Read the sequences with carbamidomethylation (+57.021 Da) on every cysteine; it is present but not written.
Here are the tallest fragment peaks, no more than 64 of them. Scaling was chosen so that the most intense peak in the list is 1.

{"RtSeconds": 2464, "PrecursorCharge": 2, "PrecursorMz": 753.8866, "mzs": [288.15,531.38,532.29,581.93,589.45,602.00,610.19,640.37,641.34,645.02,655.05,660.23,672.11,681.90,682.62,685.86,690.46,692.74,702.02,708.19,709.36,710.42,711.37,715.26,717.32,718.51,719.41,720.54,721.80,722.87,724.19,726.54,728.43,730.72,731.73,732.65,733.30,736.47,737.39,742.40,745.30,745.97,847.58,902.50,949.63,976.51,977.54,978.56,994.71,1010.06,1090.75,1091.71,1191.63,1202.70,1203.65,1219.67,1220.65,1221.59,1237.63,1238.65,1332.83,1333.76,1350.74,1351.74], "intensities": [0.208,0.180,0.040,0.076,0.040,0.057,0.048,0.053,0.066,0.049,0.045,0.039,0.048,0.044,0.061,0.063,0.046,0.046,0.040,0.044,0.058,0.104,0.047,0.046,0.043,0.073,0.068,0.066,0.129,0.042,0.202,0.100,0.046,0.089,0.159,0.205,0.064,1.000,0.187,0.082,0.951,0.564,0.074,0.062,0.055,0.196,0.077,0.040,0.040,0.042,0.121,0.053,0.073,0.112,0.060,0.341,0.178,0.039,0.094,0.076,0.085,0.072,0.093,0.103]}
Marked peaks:
| m/z | ion |
|---|---|
| 288.15 | y2 |
| 531.38 | y4 |
| 532.29 | y4 isotope |
| 660.23 | y5 |
| 745.30 | p-H2O++ |
| 847.58 | b7 |
| 902.50 | y7 |
| 976.51 | b8 |
| 977.54 | b8 isotope |
| 1090.75 | b9 or y9 |
| 1191.63 | a10 |
| 1202.70 | b10-NH3 |
| 1203.65 | b10-NH3 isotope |
| 1219.67 | b10 |
| 1220.65 | b10 isotope |
| 1237.63 | y10 |
| 1238.65 | y10 isotope |
| 1332.83 | b11 |
| 1350.74 | y11 |
Best match: RIFSTNQENELR
Confidence in the match: confident
PTMs: none; Mass error: -0.0 ppm; Share of listed intensity explained: 40%; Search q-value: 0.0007; Taxon: Staphylococcus aureus; Stretches of unproven order: F3-T5, N6-Q7, N9-E10

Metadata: Sample from Staphylococcus aureus subsp. aureus str. Newman. Proteolysis: trypsin. Fragmentation used: CID. MS2 resolution: low (0.5 m/z tolerance).